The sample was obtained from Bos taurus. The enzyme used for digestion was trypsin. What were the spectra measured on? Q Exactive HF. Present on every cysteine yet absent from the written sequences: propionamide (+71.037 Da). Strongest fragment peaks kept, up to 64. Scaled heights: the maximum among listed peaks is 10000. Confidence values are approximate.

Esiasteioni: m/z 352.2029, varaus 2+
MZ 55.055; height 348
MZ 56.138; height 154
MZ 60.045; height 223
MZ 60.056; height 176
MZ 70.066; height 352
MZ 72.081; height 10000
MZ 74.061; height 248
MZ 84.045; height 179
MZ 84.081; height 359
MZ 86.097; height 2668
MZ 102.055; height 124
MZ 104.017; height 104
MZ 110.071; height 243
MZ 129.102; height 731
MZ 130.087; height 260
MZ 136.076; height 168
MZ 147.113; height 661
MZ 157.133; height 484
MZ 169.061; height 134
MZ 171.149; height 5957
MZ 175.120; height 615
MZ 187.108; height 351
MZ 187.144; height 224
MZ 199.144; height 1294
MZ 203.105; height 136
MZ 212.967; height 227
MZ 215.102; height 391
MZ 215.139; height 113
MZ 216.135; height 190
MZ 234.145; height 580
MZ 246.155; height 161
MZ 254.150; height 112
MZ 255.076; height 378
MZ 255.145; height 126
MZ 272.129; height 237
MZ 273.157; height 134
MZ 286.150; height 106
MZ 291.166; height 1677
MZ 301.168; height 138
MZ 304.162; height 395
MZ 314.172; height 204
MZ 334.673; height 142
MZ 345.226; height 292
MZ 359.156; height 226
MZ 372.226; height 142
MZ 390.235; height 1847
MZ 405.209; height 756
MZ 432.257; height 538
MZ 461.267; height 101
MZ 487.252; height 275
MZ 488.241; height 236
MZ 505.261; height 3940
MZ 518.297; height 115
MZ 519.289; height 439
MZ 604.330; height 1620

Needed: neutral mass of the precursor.
Multiplying (m/z − 1.00728) by 2 gives a neutral mass of 702.391 Da.

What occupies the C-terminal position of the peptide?
Residue: lysine (K).

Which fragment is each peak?
y1 +K 147.113 | y2 +S 234.145 | y3 +G 291.166 | y4 +V 390.235 | y5 +D 505.261 | y6 +V 604.330 | b2 +VV 199.144 | b3 +D 314.172 | y1-H2O 129.102 | y1-NH3 130.087 | y2-H2O 216.135 | y3-H2O 273.157 | y4-H2O 372.226 | y4-NH3^2 187.108 | y5-H2O 487.252 | a2 171.149 | internal-VD 215.102 | internal-DVGS 359.156 | immonium S 60.045 | immonium V 72.081 | immonium K-NH3 84.081

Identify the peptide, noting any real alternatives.
VVDVGSK (high)

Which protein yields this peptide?
Pyruvate kinase (PKM2, Q3ZC87), residues 201 to 207; the same sequence is also encoded elsewhere (other genes: 1).

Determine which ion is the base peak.
For m/z 72.081, the assignment is immonium V: the immonium ion of valine.

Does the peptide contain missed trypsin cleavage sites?
No, none.